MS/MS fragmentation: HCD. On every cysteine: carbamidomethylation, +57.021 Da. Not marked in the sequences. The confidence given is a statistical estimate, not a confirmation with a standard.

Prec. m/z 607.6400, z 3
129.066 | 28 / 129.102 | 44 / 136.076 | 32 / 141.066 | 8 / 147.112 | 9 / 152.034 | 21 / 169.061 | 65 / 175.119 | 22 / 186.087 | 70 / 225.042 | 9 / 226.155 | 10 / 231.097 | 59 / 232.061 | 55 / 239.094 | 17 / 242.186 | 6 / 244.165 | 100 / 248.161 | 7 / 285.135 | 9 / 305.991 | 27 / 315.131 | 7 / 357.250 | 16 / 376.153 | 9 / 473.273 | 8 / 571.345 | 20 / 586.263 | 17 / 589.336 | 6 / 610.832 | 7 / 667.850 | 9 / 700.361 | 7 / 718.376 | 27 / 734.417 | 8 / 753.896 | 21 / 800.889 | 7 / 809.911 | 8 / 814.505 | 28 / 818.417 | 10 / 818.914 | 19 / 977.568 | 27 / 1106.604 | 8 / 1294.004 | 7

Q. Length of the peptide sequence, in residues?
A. Number of residues: 16.

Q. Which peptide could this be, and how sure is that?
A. GQEATNNEYSEIKIPK
How sure: 0.99

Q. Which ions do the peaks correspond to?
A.
mz,ion
129.102,y1-H2O
136.076,Y immonium
147.112,y1
169.061,b2-NH3
186.087,b2
226.155,y2-H2O
242.186,internal IK
244.165,y2
315.131,b3
357.250,y3
610.832,y10++
667.850,y11++
718.376,y12++
753.896,y13++
814.505,y7
818.417,y14++
818.914,y14++ 13C
977.568,y8
1106.604,y9

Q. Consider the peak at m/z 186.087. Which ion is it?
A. The peak at m/z 186.087 belongs to b2, i.e. the first 2 residues (GQ), charge 1+.

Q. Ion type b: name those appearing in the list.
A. b2 and b3.

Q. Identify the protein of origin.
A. Sialic acid-binding Ig-like lectin 7 (SIGLEC7, Q9Y286), residues 452 to 467.

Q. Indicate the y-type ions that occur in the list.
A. y1, y2, y3, y7, y8, y9, y10, y11, y12, y13 and y14.